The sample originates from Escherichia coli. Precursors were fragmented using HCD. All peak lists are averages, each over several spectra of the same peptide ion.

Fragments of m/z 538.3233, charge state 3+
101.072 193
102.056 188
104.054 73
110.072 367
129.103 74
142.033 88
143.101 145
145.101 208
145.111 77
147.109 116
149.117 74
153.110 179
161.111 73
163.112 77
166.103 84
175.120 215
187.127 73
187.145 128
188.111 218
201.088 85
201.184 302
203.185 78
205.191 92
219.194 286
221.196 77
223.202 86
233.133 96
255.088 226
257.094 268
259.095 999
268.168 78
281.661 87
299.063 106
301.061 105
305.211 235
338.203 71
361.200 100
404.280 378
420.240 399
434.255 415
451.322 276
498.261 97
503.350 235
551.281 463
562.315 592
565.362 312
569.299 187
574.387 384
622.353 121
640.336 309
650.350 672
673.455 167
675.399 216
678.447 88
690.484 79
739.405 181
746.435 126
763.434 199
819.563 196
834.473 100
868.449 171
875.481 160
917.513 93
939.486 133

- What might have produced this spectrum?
  (itraq8)-DMVLATLNK(itraq8) - confident

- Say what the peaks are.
  451.322: y1, 565.362: y2, 678.447: y3, 420.240: b1, 551.281: b2, 650.350: b3, 763.434: b4, 834.473: b5, 917.513: b6-H2O, 622.353: a3, 104.054: imm(M), 305.211: whole tag